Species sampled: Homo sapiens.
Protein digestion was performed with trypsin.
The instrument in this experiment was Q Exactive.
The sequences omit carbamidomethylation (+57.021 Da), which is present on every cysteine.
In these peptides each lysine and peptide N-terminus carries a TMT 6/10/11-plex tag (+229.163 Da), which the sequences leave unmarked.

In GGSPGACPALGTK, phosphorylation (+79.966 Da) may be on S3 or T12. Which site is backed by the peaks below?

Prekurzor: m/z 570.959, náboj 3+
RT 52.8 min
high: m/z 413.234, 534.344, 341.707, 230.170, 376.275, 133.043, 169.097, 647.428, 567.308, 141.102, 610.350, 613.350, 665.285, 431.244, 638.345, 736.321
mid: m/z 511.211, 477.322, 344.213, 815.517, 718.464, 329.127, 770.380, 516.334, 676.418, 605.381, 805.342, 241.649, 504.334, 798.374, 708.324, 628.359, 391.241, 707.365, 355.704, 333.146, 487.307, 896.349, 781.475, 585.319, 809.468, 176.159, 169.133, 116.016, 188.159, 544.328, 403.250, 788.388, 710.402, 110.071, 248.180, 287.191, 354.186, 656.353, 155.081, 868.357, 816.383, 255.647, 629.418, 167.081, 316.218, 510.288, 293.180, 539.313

GGS[Phospho]PGACPALGTK, with S3 as the site. Checked against y3 at 534.344, y4 at 647.428 and b5 at 665.285: S3 fits, no fit for T12.

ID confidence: firm, 99%
Peak labels: 133.043 = Imm-C(cam), 141.102 = int PA-CO, 155.081 = int PG, 169.097 = int PA, 230.170 = tag ion, 287.191 = b1, 316.218 = a2, 329.127 = int ACP, 344.213 = b2, 376.275 = y1, 413.234 = b3-H3PO4, 477.322 = y2, 510.288 = b4-H3PO4, 511.211 = b3, 516.334 = y3-H2O, 534.344 = y3, 567.308 = b5-H3PO4, 629.418 = y4-H2O, 638.345 = b6-H3PO4, 647.428 = y4, 665.285 = b5, 708.324 = a6, 718.464 = y5, 736.321 = b6, 798.374 = b7-H3PO4, 815.517 = y6, 868.357 = a7, 896.349 = b7